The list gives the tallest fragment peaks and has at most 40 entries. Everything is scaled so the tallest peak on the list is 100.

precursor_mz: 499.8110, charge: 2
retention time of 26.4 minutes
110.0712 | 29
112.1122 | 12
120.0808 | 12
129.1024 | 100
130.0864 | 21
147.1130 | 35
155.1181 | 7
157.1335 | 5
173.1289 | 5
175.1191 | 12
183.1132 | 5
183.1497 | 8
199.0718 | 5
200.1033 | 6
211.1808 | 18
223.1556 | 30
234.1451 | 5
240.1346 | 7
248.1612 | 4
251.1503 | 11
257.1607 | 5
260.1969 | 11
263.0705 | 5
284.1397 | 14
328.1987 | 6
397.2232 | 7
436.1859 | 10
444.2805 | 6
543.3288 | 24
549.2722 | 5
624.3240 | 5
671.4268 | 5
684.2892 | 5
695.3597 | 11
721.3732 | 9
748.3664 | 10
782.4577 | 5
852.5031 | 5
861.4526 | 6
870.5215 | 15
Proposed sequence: KAQKPWLK
Match confidence: 99%
PTMs: none; Chemical formula: C48H79N13O10; Monoisotopic mass: 997.6073 Da; Mass error: +0.2 ppm; Explained intensity: 47%; From protein: Protein kinase C and casein kinase substrate in neurons protein 3 (PACSIN3, Q9UKS6); Protein's organism: Homo sapiens; Order taken from the database: A2-Q3, P5-W6
Explained peaks:
110.0712 | 29 [?]
112.1122 | 12 [?]
120.0808 | 12 [?]
129.1024 | 100 [y1-H2O]
130.0864 | 21 [y1-NH3]
147.1130 | 35 [y1]
155.1181 | 7 [?]
157.1335 | 5 [?]
173.1289 | 5 [?]
175.1191 | 12 [?]
183.1132 | 5 [b2-NH3]
183.1497 | 8 [?]
199.0718 | 5 [?]
200.1033 | 6 [?]
211.1808 | 18 [?]
223.1556 | 30 [?]
234.1451 | 5 [?]
240.1346 | 7 [?]
248.1612 | 4 [?]
251.1503 | 11 [?]
257.1607 | 5 [?]
260.1969 | 11 [y2]
263.0705 | 5 [?]
284.1397 | 14 [?]
328.1987 | 6 [b3]
397.2232 | 7 [int(PWL)]
436.1859 | 10 [?]
444.2805 | 6 [?]
543.3288 | 24 [y4]
549.2722 | 5 [?]
624.3240 | 5 [?]
671.4268 | 5 [y5]
684.2892 | 5 [?]
695.3597 | 11 [?]
721.3732 | 9 [?]
748.3664 | 10 [?]
782.4577 | 5 [y6-NH3]
852.5031 | 5 [b7]
861.4526 | 6 [?]
870.5215 | 15 [y7]

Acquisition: Species: Homo sapiens. The sample: clinical group: histologically normal; time: adult; material: liver; extract: basic reversed-phase peptide fractionation; method: basic reversed-phase fractionation, LTQ Orbitrap Elite; fraction: 05. Enzyme used for proteolysis: trypsin. Note that fragmentation was by HCD.